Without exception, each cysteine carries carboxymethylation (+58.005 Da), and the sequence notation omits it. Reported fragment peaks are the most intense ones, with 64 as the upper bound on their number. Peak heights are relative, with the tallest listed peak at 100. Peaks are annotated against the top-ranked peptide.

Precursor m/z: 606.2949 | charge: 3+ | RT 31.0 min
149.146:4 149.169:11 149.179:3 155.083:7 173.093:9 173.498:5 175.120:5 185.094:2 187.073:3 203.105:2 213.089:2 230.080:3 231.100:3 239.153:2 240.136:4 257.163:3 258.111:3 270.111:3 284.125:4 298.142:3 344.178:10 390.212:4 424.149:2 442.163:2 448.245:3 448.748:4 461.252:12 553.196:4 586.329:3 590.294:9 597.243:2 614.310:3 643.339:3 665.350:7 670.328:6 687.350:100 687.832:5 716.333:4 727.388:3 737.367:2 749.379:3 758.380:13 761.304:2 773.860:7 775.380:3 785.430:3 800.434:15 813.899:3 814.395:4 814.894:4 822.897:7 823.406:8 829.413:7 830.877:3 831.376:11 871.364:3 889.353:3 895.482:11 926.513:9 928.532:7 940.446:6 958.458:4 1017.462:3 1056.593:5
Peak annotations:
175.120 y1 +R
390.212 y3 +TN
461.252 y4 +A
590.294 y5 +E
687.350 y6 +P
344.178 y6 2+
800.434 y7 +I
928.532 y8 +K
1056.593 y9 +Q
665.350 y12 2+ +GSE
758.380 y14 2+ +GE
822.897 y15 2+ +E
173.093 b2 +AT
761.304 b8
889.353 b9 +Q
1017.462 b10 +K
614.310 b12 2+ +IP
670.328 y6-NH3
749.379 y14-H2O 2+
813.899 y15-H2O 2+
814.395 y15-NH3 2+
155.083 b2-H2O
284.125 b3-H2O
871.364 b9-H2O
187.073 int. EG
203.105 int. TE-CO
213.089 int. TE-H2O
231.100 int. TE
257.163 int. QK
258.111 int. EQ
298.142 int. PEA
814.894 y15-NH3 2+ isotope
Sequence: ATEGEGSEQKIPEATNR - 0.99
Precursor mass error: +1.6 ppm; Bonds covered: 11 of 16; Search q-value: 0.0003

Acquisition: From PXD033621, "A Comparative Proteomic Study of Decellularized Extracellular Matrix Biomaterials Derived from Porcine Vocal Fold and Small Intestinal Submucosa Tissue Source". The sample material stems from Sus scrofa. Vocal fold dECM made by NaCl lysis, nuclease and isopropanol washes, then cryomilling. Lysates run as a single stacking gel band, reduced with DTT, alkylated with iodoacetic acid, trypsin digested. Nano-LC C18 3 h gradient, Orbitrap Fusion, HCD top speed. The digesting enzyme was trypsin. The mass spectrometer was Orbitrap Fusion.